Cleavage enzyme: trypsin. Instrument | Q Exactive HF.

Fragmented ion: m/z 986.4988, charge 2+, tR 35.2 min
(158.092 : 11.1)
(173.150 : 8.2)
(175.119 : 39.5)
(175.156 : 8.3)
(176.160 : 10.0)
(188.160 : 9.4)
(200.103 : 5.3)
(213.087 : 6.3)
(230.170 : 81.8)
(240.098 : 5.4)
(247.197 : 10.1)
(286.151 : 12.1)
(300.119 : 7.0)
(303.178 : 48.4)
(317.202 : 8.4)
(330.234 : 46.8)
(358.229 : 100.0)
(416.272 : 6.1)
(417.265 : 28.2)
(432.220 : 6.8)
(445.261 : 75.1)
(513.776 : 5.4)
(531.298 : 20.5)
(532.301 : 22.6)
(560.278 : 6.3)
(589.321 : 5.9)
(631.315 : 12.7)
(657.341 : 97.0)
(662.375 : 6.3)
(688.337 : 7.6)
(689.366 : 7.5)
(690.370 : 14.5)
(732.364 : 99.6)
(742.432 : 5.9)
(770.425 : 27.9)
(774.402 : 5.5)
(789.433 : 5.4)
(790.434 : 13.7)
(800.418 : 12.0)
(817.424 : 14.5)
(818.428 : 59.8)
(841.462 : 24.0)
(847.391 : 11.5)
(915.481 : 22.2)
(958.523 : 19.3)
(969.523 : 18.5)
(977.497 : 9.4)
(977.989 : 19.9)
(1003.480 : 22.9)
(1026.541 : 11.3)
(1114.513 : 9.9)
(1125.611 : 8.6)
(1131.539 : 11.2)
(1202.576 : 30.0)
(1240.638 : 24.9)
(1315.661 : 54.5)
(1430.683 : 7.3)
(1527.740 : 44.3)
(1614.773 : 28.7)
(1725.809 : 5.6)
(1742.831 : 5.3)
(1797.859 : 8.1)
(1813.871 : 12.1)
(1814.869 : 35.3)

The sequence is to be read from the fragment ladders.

With a charge of 2+, the precursor at m/z 986.4988 amounts to 1970.983 Da as a neutral molecule.

For the y series, read from the C-terminus and start from water plus a proton (19.018):
y1 175.119: +156.101 = R
y2 303.178: +128.059 = Q
y3 432.220: +129.042 = E
y4 560.278: +128.058 = Q
y5 631.315: +71.037 = A
y6 732.364: +101.049 = T
y7 847.391: +115.027 = D
y? 1003.480: +156.089 = a gap that could be R, or G + V
y? 1131.539: +128.059 = Q
y? 1202.576: +71.037 = A
y? 1315.661: +113.085 = L/I
y? 1430.683: +115.022 = D
y? 1527.740: +97.057 = P
y? 1614.773: +87.033 = S
Spacing between the final y ion and MH+: 357.22 = Q with the terminal +229.16

b series, read from the N-terminus, starting from a proton (1.007):
b1 358.229: +357.222 = Q with the terminal +229.16
b2 445.261: +87.032 = S
b4 657.341: +212.080 = a gap that could be D + P
b5 770.425: +113.084 = L/I
b6 841.462: +71.037 = A
b7 969.523: +128.061 = Q
b8 1026.541: +57.018 = G
b9 1125.611: +99.070 = V
b10 1240.638: +115.027 = D

The assignment is [TMT6plex]-QSPDIAQGVDTAQEQR, and calculation gives its mass as 1970.986 Da. The masses do not tell L from I, so that choice is not read from the ladders.

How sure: 99%
What each peak is:
- b1, 358.229
- y6, 732.364
- b4, 657.341
- tag ion, 230.170
- b2, 445.261
- y12, 1315.661
- y2, 303.178
- a1, 330.234
- y14, 1527.740
- y1, 175.119
- y11, 1202.576
- y15, 1614.773
- a2, 417.265
- b5, 770.425
- b10, 1240.638
- b6, 841.462
- y9, 1003.480
- precursor-NH3++, 977.989
- b7, 969.523
- y5, 631.315
- y2-NH3, 286.151
- y7, 847.391
- b8, 1026.541
- y10, 1131.539
- y1-NH3, 158.092
- y10-NH3, 1114.513
- precursor-H2O++, 977.497
- b9, 1125.611
- y13, 1430.683
- internal SPD, 300.119
- y3, 432.220
- internal PD, 213.087
- y4, 560.278
- a5, 742.432
- internal AQ, 200.103